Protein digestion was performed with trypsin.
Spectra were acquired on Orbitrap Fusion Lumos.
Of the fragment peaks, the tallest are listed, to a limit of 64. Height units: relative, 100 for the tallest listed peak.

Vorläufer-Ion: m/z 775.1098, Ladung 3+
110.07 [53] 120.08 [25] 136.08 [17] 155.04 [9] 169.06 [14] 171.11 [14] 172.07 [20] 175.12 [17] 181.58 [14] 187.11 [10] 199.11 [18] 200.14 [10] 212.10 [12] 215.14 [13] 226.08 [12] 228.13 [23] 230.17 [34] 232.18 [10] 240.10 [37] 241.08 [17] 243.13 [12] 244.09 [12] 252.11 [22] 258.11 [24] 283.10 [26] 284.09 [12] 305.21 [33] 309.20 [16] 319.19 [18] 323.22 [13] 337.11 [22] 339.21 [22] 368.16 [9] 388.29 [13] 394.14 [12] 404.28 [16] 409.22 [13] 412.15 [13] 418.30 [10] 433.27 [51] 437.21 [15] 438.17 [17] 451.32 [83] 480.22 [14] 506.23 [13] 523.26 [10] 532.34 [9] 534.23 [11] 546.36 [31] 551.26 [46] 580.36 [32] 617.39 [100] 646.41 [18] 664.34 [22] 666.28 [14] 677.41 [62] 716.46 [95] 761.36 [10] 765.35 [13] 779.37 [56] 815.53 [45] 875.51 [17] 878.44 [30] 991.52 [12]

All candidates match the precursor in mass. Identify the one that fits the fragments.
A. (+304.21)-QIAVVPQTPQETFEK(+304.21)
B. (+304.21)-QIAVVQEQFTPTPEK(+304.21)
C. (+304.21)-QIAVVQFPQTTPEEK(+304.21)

The answer is B, (+304.21)-QIAVVQEQFTPTPEK(+304.21).

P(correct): 99%
Explained peaks: 120.08 [imm. F]; 305.21 [whole tag]; 339.21 [y3++]; 433.27 [b1+]; 451.32 [y1+]; 546.36 [b2+]; 580.36 [y2+]; 617.39 [b3+]; 677.41 [y3+]; 716.46 [b4+]; 815.53 [b5+]; 875.51 [y5+]